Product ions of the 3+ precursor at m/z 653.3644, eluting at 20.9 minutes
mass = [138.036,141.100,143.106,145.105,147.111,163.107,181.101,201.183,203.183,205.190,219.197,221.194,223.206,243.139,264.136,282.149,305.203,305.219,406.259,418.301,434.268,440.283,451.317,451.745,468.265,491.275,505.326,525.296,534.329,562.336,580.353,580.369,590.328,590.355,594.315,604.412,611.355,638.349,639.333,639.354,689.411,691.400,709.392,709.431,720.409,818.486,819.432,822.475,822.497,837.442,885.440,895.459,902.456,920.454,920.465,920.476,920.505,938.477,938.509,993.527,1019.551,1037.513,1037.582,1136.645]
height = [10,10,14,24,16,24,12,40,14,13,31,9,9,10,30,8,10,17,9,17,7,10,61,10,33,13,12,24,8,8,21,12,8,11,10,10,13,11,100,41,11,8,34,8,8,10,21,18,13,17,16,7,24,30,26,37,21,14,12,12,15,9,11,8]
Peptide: [iTRAQ8plex]-YGNPTTVVLEEK[iTRAQ8plex] (confident)
Chemical formula: C74[13C]14H144N20[15N]2O27; Calculated mass: 1957.0982 Da; Precursor error: -13.7 ppm; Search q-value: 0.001
Peak identities:
b3 639.333
y1 451.317
b6-H2O 920.476
y3 709.392
b2 525.296
y2 580.353
b5-H2O 819.432
b5 837.442
b7-H2O 1019.551
b6 938.477
y4 822.497
a3 611.355
a1 440.283
y3-H2O 691.400
b8 1136.645

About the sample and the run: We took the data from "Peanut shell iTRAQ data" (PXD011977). Biological source: Arachis hypogaea. Recorded for this sample: run type: fraction series; material: shell; extract: high-pH reversed-phase peptide fraction; itraq channels: mixed treatment conditions. Digestion enzyme: trypsin. The mass spectrometer used for acquisition was TripleTOF 5600.